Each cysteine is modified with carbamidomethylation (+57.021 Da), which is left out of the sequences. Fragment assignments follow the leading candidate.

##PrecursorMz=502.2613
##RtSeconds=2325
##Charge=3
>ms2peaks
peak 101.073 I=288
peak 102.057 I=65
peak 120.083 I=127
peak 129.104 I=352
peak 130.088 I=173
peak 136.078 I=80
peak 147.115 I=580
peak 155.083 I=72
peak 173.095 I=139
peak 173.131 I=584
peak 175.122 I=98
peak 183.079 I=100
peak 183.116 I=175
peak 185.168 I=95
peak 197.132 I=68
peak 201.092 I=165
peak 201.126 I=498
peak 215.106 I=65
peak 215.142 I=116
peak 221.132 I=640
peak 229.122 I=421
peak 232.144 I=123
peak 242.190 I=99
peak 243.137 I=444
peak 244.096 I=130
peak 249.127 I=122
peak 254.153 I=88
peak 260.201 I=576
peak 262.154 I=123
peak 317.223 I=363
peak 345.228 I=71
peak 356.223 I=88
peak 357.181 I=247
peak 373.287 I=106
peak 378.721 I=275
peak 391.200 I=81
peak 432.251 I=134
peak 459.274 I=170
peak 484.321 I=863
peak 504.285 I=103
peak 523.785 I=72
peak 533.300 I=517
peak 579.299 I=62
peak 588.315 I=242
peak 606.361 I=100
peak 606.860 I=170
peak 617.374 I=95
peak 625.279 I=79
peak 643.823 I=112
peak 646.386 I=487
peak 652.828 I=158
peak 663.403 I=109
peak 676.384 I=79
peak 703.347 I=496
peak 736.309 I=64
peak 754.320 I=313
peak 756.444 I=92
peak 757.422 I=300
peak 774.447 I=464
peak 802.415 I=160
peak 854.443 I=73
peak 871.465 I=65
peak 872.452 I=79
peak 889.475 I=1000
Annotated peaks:
- 175.12: y1 +R
- 262.15: y2 +S
- 391.20: y3 +E
- 504.29: y4 +I
- 617.37: y5 +L
- 523.79: y9 2+
- 652.83: y11 2+ +EE
- 201.13: b2 +SL
- 579.30: y10-H2O 2+
- 643.82: y11-H2O 2+
- 183.12: b2-H2O
- 173.13: a2
- 102.06: Imm-E
Possible identities:
1. SLEEADDKLIESR, probability 0.90
PTMs: none | Precursor error: +13.5 ppm | Intensity explained: 15% | Order not fixed by the main ion series: S1-L2, A5-K8
Probable second peptide in the scan: IDQLTDGIK (2+), giving y1 147.12, b2 229.12, y2 260.20, y3 317.22, b3 357.18, y4 432.25, y5 533.30, y6 646.39, y7 774.45, y8 889.48

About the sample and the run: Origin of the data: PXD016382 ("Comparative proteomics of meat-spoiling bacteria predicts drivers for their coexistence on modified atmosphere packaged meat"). Sample conditions: material: bacterial cells; medium: meat simulation medium; time: exponential growth phase. The peptides result from digestion with trypsin. Setup: Q Exactive HF-X, HCD.